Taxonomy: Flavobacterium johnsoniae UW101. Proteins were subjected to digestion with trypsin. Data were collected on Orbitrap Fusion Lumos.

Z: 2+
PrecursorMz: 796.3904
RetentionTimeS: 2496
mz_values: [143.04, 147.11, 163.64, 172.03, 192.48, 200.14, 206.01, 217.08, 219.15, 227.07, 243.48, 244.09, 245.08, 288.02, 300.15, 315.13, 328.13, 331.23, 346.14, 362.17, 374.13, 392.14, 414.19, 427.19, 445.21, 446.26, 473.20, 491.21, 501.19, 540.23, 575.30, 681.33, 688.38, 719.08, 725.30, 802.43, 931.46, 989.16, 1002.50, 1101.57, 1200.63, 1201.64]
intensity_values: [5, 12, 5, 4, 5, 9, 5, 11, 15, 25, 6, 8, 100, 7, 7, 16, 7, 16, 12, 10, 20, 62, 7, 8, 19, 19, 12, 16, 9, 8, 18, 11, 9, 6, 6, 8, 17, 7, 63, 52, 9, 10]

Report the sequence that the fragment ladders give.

The 2+ precursor at m/z 796.3904 corresponds to a neutral mass of 1590.766 Da.

y series (read from the C-terminus; start 19.018, water plus a proton):
y1 147.11: +128.09 = K
y3 331.23: +184.12 = tentatively A + L/I, order unknown
y4 446.26: +115.03 = D
y5 575.30: +129.04 = E
y6 688.38: +113.08 = L/I
y7 802.43: +114.05 = N
y8 931.46: +129.03 = E
y9 1002.50: +71.04 = A
y10 1101.57: +99.07 = V
y11 1200.63: +99.06 = V
Delta (MH+ - last y): 391.14 = an unassigned stretch

We read the b series from the N-terminus, starting from a proton (1.007):
b2 245.08: +244.07 = tentatively D + E, or M(+15.99) + P, order unknown
b3 392.14: +147.06 = F
b4 491.21: +99.07 = V

So far the sequence reads (244.07 Da)FVVAENLED(184.12 Da)K, with masses in place of the unread parts. Each L may be isoleucine.

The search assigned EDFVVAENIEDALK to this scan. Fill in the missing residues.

The gap of 244.07 is ED, calculated 244.070.
The gap of 184.12 is AL, calculated 184.121.
Whole peptide: calculated 1590.778 Da, measured 1590.766.

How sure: 0.99
Assignments:
- 147.11: y1 +K
- 331.23: y3 +AL
- 446.26: y4 +D
- 575.30: y5 +E
- 688.38: y6 +I
- 802.43: y7 +N
- 931.46: y8 +E
- 1002.50: y9 +A
- 1101.57: y10 +V
- 1200.63: y11 +V
- 245.08: b2 +ED
- 392.14: b3 +F
- 491.21: b4 +V
- 227.07: b2-H2O
- 374.13: b3-H2O
- 473.20: b4-H2O
- 217.08: a2
- 244.09: internal EN
- 300.15: internal VAE
- 315.13: internal AEN
- 362.17: internal DFV
- 414.19: internal VAEN
- 1201.64: y11 isotope